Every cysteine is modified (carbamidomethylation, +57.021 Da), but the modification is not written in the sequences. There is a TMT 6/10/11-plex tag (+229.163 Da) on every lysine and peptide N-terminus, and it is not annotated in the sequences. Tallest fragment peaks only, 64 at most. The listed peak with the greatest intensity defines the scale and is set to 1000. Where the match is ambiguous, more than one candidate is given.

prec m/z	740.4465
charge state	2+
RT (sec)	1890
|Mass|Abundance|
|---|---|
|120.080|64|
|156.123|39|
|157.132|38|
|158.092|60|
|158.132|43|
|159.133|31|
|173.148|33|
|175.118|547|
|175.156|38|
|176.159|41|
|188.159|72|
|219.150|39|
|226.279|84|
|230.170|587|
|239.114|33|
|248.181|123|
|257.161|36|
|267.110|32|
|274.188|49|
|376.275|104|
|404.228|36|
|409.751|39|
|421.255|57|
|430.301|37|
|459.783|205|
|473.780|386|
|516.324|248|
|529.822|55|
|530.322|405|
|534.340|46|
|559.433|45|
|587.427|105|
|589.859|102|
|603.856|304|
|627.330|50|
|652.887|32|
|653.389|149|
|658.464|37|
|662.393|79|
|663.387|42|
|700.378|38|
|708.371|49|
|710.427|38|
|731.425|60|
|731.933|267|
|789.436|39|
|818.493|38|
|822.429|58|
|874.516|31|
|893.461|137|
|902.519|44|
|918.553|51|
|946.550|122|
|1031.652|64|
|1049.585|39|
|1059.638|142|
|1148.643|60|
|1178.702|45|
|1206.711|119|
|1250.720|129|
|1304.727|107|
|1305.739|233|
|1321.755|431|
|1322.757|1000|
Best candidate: KACQIFVR
Confidence: 0.99
Lower-ranked matches: nothing close
Modified residues: only the fixed ones | Formula: C61[13C]8H116N16[15N]2O15S | Error: -0.9 ppm | Explained intensity: 53% | Organism: Homo sapiens | Order not fixed by the main ion series: none
Identified fragments: 230.170 = cleaved tag | 175.118 = y1 | 530.322 = b5 2+ | 473.780 = b4 2+ | 603.856 = b6 2+ | 731.933 = precursor-NH3 2+ | 516.324 = y4-H2O | 653.389 = b7 2+ | 1059.638 = b5 | 893.461 = y7 | 946.550 = b4 | 1206.711 = b6 | 587.427 = b1 | 662.393 = y5 | 120.080 = imm(F) | 158.092 = y1-NH3 | 822.429 = y6 | 421.255 = y3 | 918.553 = a4 | 274.188 = y2 | 534.340 = y4 | 1178.702 = a6 | 559.433 = a1 | 818.493 = b3 | 658.464 = b2 | 404.228 = y3-NH3 | 257.161 = y2-NH3

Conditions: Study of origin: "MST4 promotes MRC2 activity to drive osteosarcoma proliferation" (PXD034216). The sample under study is from Homo sapiens. Experimental condition: strain: SaOS-2; material: osteosarcoma cells; tmt mix: MST4 overexpression and empty vector control, three replicates each. Proteolytic enzyme: trypsin. The spectra come from Orbitrap Fusion, and fragmentation was by HCD.